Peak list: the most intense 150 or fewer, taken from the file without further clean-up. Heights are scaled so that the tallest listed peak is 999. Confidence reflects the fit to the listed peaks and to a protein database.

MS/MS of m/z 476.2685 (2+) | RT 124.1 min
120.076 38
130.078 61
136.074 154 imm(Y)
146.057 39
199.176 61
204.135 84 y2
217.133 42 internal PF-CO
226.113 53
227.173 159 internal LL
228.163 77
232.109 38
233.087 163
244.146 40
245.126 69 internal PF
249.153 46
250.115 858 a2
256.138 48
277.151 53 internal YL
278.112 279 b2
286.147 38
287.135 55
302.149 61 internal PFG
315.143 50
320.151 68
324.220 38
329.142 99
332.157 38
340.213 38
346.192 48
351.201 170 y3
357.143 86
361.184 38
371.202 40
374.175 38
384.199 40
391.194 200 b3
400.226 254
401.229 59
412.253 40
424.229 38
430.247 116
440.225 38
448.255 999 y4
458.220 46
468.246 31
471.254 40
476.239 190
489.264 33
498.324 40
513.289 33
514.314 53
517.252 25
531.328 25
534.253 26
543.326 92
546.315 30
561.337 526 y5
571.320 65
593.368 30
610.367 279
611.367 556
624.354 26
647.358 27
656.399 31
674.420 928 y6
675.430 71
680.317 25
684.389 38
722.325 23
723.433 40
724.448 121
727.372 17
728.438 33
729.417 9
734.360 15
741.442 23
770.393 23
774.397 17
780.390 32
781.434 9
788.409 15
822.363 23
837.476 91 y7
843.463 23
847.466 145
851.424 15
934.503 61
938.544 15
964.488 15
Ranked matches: {"NYLLPFGK": "99%"}
Modified residues: none; Calculated monoisotopic mass: 950.5226 Da; Precursor error: -0.1 ppm; Explained intensity: 51%; Bonds covered: 6 of 7; Observed mass: 950.522 Da; Residues the ladder does not order: G7-K8

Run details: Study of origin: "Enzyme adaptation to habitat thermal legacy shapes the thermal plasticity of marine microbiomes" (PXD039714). Sediment microbial proteins extracted, stacking SDS-PAGE gel, in-gel trypsin digestion, C18 StageTip desalting, nanoLC C18 (75 µm x 15 cm) on TripleTOF 5600, searched against site metagenomes. Conditions of this sample: organism: marine sediment microbial community; material: marine sediment proteome. Protease for the digest: trypsin. Note that the instrument was TripleTOF 5600.